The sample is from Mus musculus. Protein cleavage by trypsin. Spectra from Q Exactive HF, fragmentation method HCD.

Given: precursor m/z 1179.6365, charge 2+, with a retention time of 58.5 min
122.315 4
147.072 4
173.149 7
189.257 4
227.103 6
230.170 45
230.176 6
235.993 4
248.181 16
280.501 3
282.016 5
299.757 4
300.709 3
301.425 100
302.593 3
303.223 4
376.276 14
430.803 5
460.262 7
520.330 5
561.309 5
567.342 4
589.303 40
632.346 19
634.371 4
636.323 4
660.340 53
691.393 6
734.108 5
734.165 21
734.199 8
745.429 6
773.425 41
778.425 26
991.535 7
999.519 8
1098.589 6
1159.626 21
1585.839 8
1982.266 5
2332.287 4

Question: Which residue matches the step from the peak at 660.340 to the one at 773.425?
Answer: The step is 113.085; leucine or isoleucine (L/I) has residue mass 113.084 and matches it.

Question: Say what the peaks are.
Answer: 376.28 -> y1, 520.33 -> y3, 634.37 -> y5, 691.39 -> y6, 778.43 -> y7, 991.54 -> y9, 1159.63 -> y11, 1585.84 -> y15, 460.26 -> b2, 589.30 -> b3, 660.34 -> b4, 773.43 -> b5, 999.52 -> b7, 1098.59 -> b8, 303.22 -> a1, 561.31 -> a3, 632.35 -> a4, 745.43 -> a5, 227.10 -> PE internal, 230.17 -> cleaved tag

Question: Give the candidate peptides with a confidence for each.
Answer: (tmt)-TEEALPEVTPANVSGGGGSK(tmt)
Confidence: 99%

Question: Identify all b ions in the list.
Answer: b2, b3, b4, b5, b7 and b8.

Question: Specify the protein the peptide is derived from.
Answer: Contactin-4 (Cntn4, Q69Z26), residues 694 to 713.

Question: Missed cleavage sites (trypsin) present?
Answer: No missed sites.

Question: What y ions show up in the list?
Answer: y1, y3, y5, y6, y7, y9, y11 and y15.